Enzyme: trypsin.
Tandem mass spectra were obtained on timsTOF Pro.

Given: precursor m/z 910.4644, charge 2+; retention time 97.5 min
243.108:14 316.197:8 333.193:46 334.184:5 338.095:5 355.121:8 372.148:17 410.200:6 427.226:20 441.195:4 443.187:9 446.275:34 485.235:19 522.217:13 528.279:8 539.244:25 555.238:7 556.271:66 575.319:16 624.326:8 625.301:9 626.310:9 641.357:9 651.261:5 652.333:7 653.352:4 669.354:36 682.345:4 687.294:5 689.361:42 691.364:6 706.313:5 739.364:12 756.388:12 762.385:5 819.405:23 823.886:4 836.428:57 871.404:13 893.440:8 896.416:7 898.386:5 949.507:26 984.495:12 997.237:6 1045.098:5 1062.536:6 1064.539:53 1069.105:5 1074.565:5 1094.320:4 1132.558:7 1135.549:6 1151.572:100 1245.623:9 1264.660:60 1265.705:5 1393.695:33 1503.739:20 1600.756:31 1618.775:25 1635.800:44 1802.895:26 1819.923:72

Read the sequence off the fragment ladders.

The precursor's neutral mass is 1818.914 Da, given m/z 910.4644 and charge 2+.

y series | from C-terminus | start H2O + H+ (19.018):
y2 333.193: +314.175 = a gap that may be K + W (this step gives no order)
y3 446.275: +113.082 = L/I
y4 575.319: +129.044 = E
y5 689.361: +114.042 = N
y6 836.428: +147.067 = F
y7 949.507: +113.079 = L/I
y8 1064.539: +115.032 = D
y9 1151.572: +87.033 = S
y10 1264.660: +113.088 = L/I
y11 1393.695: +129.035 = E
y13 1635.800: +242.105 = a gap that may be N + Q (this step gives no order)
How far from the last y ion to MH+? 184.12 = a gap that may be A + L/I (this step gives no order)

b series, N-terminal end first, starting from the mass of a proton (1.007):
b? 427.226: +426.219 = a gap (residues unknown)
b? 556.271: +129.045 = E
b? 669.354: +113.083 = L/I
b? 756.388: +87.034 = S
b? 871.404: +115.016 = D
b? 984.495: +113.091 = L/I
b? 1245.623: +261.128 = a gap that may be F + N (this step gives no order)

That gives {184.12}{242.105}ELSDLFNEL{314.175}; these steps do not settle the rest. Mass does not tell L from I, so L stands for either.

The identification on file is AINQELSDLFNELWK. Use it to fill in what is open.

- AI: calculated 184.121, observed 184.12
- NQ: calculated 242.102, observed 242.105
- WK: calculated 314.174, observed 314.175
Peptide mass: 1818.915 Da (calculated).

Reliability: secure, 99%
Interpreted peaks: [(243.108, "internal NQ"), (333.193, "y2"), (372.148, "internal NQE"), (410.200, "b4-NH3"), (427.226, "b4"), (446.275, "y3"), (485.235, "internal INQE"), (528.279, "a5"), (539.244, "b5-NH3"), (556.271, "b5"), (575.319, "y4"), (624.326, "y10-NH3 2+"), (641.357, "a6"), (652.333, "b6-NH3"), (669.354, "b6"), (689.361, "y5"), (739.364, "b7-NH3"), (756.388, "b7"), (819.405, "y6-NH3"), (836.428, "y6"), (871.404, "b8"), (949.507, "y7"), (984.495, "b9"), (1064.539, "y8"), (1151.572, "y9"), (1245.623, "b11"), (1264.660, "y10"), (1393.695, "y11"), (1503.739, "y12-H2O"), (1618.775, "y13-NH3"), (1635.800, "y13"), (1819.923, "prec")]